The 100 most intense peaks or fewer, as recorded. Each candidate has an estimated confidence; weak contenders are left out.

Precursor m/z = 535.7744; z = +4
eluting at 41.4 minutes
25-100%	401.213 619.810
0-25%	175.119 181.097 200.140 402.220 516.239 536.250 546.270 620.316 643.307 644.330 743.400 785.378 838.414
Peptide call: AASKESGATVFGYQVKDPER
Probability correct: 90%
Runners-up: nothing close
Monoisotopic mass: 2139.0596 Da; Intensity explained: 81%; Backbone bonds with an ion: 7 of 19; Species: Streptococcus mutans; Observed mass: 2139.068 Da; Residues the ladder does not order: A1-V10, G12-Q14, P18-E19
Assigned peaks: y1 175.119 | y3 401.213 | y3+i 402.220 | y4 516.239 | y9(2+) 546.270 | y10(2+) 619.810 | y10(2+)+i 620.316 | y5 644.330 | y6 743.400 | b9-H2O 785.378

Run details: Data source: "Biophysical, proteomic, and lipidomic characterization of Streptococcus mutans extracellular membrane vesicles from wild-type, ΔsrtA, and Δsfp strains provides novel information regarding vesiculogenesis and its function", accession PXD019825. In terms of species, the sample is from Streptococcus mutans serotype C. Conditions of this sample: material: cytoplasmic membrane; medium: Terleckyj defined medium; genotype: srtA deletion. Digestion enzyme: trypsin. Source instrument: Q Exactive HF.